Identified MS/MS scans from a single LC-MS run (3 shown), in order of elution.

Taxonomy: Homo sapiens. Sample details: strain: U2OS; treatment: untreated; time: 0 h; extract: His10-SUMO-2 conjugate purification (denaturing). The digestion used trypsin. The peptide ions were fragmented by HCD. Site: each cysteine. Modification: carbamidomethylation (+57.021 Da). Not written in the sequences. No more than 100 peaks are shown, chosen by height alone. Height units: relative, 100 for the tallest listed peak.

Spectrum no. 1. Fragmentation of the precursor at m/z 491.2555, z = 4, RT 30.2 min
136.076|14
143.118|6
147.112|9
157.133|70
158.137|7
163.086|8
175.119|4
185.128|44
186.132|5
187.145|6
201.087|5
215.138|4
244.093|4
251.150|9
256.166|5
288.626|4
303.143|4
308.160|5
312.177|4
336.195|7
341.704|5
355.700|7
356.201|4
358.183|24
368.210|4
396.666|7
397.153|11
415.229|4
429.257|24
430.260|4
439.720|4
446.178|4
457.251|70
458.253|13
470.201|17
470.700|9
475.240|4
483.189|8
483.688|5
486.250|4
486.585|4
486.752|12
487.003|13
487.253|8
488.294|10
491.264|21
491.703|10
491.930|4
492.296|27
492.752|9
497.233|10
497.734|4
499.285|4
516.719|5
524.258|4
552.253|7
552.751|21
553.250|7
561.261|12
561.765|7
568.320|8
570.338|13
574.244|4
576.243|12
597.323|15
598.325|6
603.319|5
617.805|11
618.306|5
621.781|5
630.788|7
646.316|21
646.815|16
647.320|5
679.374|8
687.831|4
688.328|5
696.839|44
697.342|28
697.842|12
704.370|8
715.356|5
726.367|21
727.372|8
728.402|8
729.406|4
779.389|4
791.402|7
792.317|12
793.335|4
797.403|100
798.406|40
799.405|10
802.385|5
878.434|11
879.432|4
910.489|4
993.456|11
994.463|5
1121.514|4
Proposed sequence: RSNVLTGLQDSSTDNRAK
Confidence: 0.99
PTMs: none
Backbone bonds with an ion: 13 of 17
Fragment assignments:
457.251 → b4
696.839 → y13^2
697.342 → y13^2 isotope
358.183 → b3
429.257 → a4
552.751 → y10-NH3^2
646.316 → y12^2
646.815 → y12^2 isotope
570.338 → b5
458.253 → b4 isotope
487.003 → precursor-NH3^4
486.752 → precursor-H2O^4
561.261 → y10^2
697.842 → y13^2 2nd isotope
993.456 → y9
617.805 → y11^2
878.434 → y8
497.233 → y9^2
488.294 → y4
147.112 → y1
728.402 → b7
487.253 → precursor-NH3^4 isotope
704.370 → y6
561.765 → y10^2 isotope
553.250 → y10-NH3^2 isotope
791.402 → y7
552.253 → y10-H2O^2
355.700 → b7-H2O^2
336.195 → b6^2
647.320 → y12^2 2nd isotope
994.463 → y9 isotope
618.306 → y11^2 isotope
688.328 → y13-NH3^2
603.319 → y5
687.831 → y13-H2O^2
356.201 → b7-H2O^2 isotope
879.432 → y8 isotope
439.720 → y8^2
497.734 → y9^2 isotope
1121.514 → y10
430.260 → a4 isotope
729.406 → b7 isotope

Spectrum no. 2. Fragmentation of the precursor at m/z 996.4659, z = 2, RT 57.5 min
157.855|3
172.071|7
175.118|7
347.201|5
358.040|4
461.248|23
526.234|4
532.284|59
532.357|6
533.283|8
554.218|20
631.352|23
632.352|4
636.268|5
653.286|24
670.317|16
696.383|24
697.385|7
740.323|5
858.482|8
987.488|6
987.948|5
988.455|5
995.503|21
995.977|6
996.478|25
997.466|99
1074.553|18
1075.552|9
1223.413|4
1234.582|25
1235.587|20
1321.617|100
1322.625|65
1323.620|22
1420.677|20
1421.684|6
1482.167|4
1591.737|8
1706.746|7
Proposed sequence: GNIDGNVSCSENLVANTAR picked at isotope +1
Confidence: 0.90
PTMs: only the fixed ones
Backbone bonds with an ion: 13 of 18
Fragment assignments:
1321.617 → y12
1322.625 → y12 isotope
532.284 → y5
1234.582 → y11
653.286 → b7-NH3
631.352 → y6
461.248 → y4
1323.620 → y12 2nd isotope
1420.677 → y13
1235.587 → y11 isotope
554.218 → b6-NH3
1074.553 → y10
670.317 → b7
1075.552 → y10 isotope
858.482 → y8
533.283 → y5 isotope
1591.737 → y15
172.071 → b2
1706.746 → y16
175.118 → y1
1421.684 → y13 isotope
740.323 → b8-NH3
347.201 → y3
632.352 → y6 isotope

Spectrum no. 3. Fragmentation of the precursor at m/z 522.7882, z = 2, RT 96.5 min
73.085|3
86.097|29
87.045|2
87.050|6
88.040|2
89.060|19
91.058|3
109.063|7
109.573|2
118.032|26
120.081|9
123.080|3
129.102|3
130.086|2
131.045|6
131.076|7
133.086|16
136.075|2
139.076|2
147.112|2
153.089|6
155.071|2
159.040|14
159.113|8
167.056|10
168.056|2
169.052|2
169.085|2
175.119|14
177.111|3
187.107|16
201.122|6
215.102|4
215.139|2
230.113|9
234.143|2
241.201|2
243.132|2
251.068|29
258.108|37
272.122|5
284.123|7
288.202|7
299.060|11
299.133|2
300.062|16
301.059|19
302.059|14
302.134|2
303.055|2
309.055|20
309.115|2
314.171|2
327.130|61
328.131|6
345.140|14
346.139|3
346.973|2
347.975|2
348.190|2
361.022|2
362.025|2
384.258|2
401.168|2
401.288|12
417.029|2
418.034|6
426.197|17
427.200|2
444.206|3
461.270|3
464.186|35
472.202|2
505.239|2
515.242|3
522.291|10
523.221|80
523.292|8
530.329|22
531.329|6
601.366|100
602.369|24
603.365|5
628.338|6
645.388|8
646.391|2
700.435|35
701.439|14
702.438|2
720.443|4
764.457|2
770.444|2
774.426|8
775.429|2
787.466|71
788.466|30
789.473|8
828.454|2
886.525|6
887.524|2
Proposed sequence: (carb)-DVSVAELLR
Confidence: 0.99
PTMs: carbamylation on the N-terminus
Backbone bonds with an ion: 8 of 8
Fragment assignments:
601.366 → y5
787.466 → y7
327.130 → b3-H2O
258.108 → b2
700.435 → y6
788.466 → y7 isotope
86.097 → Imm-L/I
602.369 → y5 isotope
530.329 → y4
426.197 → b4-H2O
187.107 → int(VS)
345.140 → b3
175.119 → y1
701.439 → y6 isotope
159.040 → b1
401.288 → y3
230.113 → a2
159.113 → int(VS-CO)
789.473 → y7 2nd isotope
288.202 → y2
886.525 → y8
328.131 → b3-H2O isotope
531.329 → y4 isotope
131.045 → a1
515.242 → b5
444.206 → b4
88.040 → Imm-D
427.200 → b4-H2O isotope
770.444 → y7-NH3
243.132 → int(EL)
215.139 → int(EL-CO)
702.438 → y6 2nd isotope
887.524 → y8 isotope
314.171 → int(AEL)
384.258 → y3-NH3